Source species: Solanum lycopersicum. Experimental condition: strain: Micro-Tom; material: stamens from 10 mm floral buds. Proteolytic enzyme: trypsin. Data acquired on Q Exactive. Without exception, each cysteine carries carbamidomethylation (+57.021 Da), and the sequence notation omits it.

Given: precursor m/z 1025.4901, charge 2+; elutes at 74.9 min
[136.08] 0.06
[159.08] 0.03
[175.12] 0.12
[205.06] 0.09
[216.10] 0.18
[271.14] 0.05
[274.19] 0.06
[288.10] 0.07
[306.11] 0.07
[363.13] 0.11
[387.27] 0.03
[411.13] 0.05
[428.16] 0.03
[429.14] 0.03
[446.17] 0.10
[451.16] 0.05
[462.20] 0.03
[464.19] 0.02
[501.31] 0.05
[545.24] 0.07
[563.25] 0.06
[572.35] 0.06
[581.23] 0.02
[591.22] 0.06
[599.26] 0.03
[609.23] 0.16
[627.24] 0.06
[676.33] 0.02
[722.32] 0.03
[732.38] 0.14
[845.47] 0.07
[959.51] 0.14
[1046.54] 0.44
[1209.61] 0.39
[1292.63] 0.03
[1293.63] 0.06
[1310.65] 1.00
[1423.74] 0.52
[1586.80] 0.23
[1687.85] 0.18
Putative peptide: SAGM[+15.9949]TYITYSNLCANLVR - very high
Mods: oxidation on M4; Theoretical neutral mass: 2048.9659 Da; Intensity explained: 92%; Bond coverage: 16 of 17; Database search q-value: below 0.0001; Order not fixed by the main ion series: S1-A2
Peaks accounted for: immonium Y at 136.08, b2 at 159.08, y1 at 175.12, GM[+15.9949] internal at 205.06, b3 at 216.10, y2 at 274.19, GM[+15.9949]T-18 internal at 288.10, GM[+15.9949]T internal at 306.11, b4 at 363.13, y3 at 387.27, b5-18 at 446.17, b5 at 464.19, y4 at 501.31, b6-64 at 563.25, y5 at 572.35, b6-18 at 609.23, b6 at 627.24, b7-64 at 676.33, b7-18 at 722.32, y6 at 732.38, y7 at 845.47, y8 at 959.51, y9 at 1046.54, y10 at 1209.61, y11-18 at 1292.63, y11-17 at 1293.63, y11 at 1310.65, y12 at 1423.74, y13 at 1586.80, y14 at 1687.85